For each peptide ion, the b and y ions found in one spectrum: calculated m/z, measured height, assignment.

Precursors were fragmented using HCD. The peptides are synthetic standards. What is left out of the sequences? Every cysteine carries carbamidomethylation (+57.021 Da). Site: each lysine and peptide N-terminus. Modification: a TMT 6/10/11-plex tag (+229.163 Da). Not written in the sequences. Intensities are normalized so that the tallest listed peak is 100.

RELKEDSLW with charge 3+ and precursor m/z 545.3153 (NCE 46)
193.639 15 b1++
205.097 35 y1
258.161 10 b2++
314.703 3 b3++
318.181 5 y2
386.271 26 b1
493.332 9 b4++
515.314 14 b2
557.853 15 b5++
615.366 100 b6++
628.398 41 b3
658.882 6 b7++
715.424 12 b8++
1229.725 6 b6

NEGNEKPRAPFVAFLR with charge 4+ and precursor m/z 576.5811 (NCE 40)
175.119 100 y1
218.139 2 y3++
288.203 9 y2
344.213 16 b1
425.253 3 y7++
435.271 13 y3
461.930 30 b8+++
473.256 20 b2
485.609 7 b9+++
506.309 39 y4
510.987 19 y11+++
517.960 3 b10+++
530.277 13 b3
554.001 2 y12+++
565.814 68 b6++
566.982 31 b11+++
587.348 16 y10++
600.005 36 b12+++
605.377 30 y5
611.023 13 y14+++
614.340 18 b7++
623.684 44 b13+++
644.320 20 b4
654.037 3 y15+++
672.707 12 b14+++
692.391 19 b8++
710.402 23 b15+++
727.909 3 b9++
752.445 23 y6
773.363 21 b5
776.436 4 b10++
849.498 57 y7
849.970 20 b11++
887.520 2 y13++
899.504 17 b12++
916.031 9 y14++
920.535 28 y8
935.023 24 b13++
980.552 4 y15++
1008.557 5 b14++
1130.621 2 b6

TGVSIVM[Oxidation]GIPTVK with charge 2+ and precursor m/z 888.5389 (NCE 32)
331.218 7 b1
376.276 29 y1
388.239 7 b2
475.344 7 y2
487.308 18 b3
574.340 18 b4
673.445 100 y4
687.424 25 b5
786.492 29 b6
843.550 18 y6
933.528 7 b7
990.549 18 b8
1089.654 7 y8
1103.633 25 b9
1289.770 4 y10

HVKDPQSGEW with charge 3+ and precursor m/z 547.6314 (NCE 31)
205.097 34 y1
367.229 11 b1
412.281 8 b3++
466.298 2 b2
469.795 100 b4++
518.321 5 b5++
582.351 42 b6++
625.867 14 b7++
654.377 43 b8++
703.305 5 y6
718.899 82 b9++
938.582 9 b4

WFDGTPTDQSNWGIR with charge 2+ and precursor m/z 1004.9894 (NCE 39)
175.119 52 y1
288.203 5 y2
345.224 15 y3
416.250 93 b1
488.236 1 y8++
531.304 19 y4
563.318 25 b2
645.347 9 y5
678.345 100 b3
732.379 11 y6
735.366 23 b4
836.414 39 b5
860.437 93 y7
975.464 6 y8
1034.514 3 b7
1076.512 2 y9
1149.541 13 b8
1173.565 27 y10
1274.612 2 y11
1331.634 37 y12
1364.632 1 b10
1446.661 4 y13
1478.675 2 b11
1593.729 3 y14